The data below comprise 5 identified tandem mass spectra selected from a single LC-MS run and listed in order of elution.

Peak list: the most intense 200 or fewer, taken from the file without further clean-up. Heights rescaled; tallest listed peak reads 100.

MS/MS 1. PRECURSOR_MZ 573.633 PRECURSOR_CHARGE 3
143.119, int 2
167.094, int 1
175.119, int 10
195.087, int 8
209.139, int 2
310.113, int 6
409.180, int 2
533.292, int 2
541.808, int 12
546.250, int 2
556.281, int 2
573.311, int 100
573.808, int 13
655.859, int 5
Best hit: GHDVHVVAPNQAYRR
Match probability: 90%
Other possibilities: n/a
Calculated monoisotopic mass: 1717.8761 Da
Backbone bonds with an ion: 5 of 14
Precursor neutral mass: 1717.877 Da
Order taken from the database: G1-H2, V6-R14
Fragment matches:
175.119,y1 +R
655.859,y11^2
195.087,b2 +GH
310.113,b3 +D
409.180,b4 +V
546.250,b5 +H
167.094,a2

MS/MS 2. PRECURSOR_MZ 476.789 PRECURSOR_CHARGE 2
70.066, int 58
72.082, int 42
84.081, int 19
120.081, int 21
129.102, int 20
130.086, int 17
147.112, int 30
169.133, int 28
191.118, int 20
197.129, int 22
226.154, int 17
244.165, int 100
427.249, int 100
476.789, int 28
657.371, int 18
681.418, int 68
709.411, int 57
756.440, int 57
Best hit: VPERRAPK
Match probability: 99%
Other possibilities: n/a
Calculated monoisotopic mass: 951.5614 Da
Backbone bonds with an ion: 4 of 7
Precursor neutral mass: 951.563 Da
Order taken from the database: E3-A6
Fragment matches:
147.112,y1 +K
244.165,y2 +P
756.440,y6
427.249,y7^2 +P
197.129,b2 +VP
709.411,b6
129.102,y1-H2O
130.086,y1-NH3
226.154,y2-H2O
169.133,a2
476.789,precursor^2
70.066,imm P
72.082,imm V
84.081,imm K-NH3

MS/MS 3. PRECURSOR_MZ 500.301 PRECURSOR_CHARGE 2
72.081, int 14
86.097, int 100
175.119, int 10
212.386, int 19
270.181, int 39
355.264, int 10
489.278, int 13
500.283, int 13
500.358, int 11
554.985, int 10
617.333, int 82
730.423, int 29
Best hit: VGLIGAGGISR
Match probability: 90%
Other possibilities: n/a
Calculated monoisotopic mass: 998.5873 Da
Backbone bonds with an ion: 4 of 10
Precursor neutral mass: 998.587 Da
Order taken from the database: V1-L3, G5-A6, G7-S10
Fragment matches:
175.119,y1 +R
489.278,y5
617.333,y7 +GA
730.423,y8 +I
270.181,b3 +VGL
72.081,imm V
86.097,imm L/I

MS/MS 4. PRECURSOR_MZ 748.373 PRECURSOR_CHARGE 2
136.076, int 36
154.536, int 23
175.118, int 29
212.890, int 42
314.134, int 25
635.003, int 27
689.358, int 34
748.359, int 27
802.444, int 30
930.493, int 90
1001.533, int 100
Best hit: ETTYAQLQSAIDR
Match probability: 90%
Other possibilities: n/a
Calculated monoisotopic mass: 1494.7314 Da
Backbone bonds with an ion: 5 of 12
Precursor neutral mass: 1494.731 Da
Order taken from the database: E1-Y4, Q8-D12
Fragment matches:
175.118,y1 +R
689.358,y6
802.444,y7 +L
930.493,y8 +Q
1001.533,y9 +A
314.134,b3-H2O
136.076,imm Y

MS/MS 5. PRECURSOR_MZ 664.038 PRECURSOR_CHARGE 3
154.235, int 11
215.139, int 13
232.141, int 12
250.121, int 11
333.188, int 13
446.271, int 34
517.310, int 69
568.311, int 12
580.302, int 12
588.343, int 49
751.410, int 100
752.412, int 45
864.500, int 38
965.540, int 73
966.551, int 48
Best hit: ESKPGVSNLLTIYAALTGR
Match probability: 90%
Other possibilities: n/a
Calculated monoisotopic mass: 1989.0895 Da
Backbone bonds with an ion: 8 of 18
Precursor neutral mass: 1989.092 Da
Order taken from the database: E1-L10, G18-R19
Fragment matches:
232.141,y2 +GR
333.188,y3 +T
446.271,y4 +L
517.310,y5 +A
588.343,y6 +A
751.410,y7 +Y
864.500,y8 +I
965.540,y9 +T
580.302,b6-H2O
215.139,int(LT)
568.311,int(PGVSNL)
752.412,y7+i
966.551,y9+i

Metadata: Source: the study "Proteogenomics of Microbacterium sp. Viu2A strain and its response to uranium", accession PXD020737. The sample is from Microbacterium sp. Shotgun proteomics of the bacterium Microbacterium sp. Viu2A exposed to 10 µM uranyl nitrate versus an unexposed control. Cells were sampled 30 min, 4 h and 24 h after exposure, and proteins were identified against a database derived from the strain's complete genome. Proteins separated briefly by SDS-PAGE, excised as polyacrylamide bands, trypsin-digested; peptides analysed by nanoLC-MS/MS on a Q Exactive HF with a 180-min gradient. Conditions of this sample: strain: Viu2A. Digestion was done with trypsin. The measurements were made on Q Exactive HF.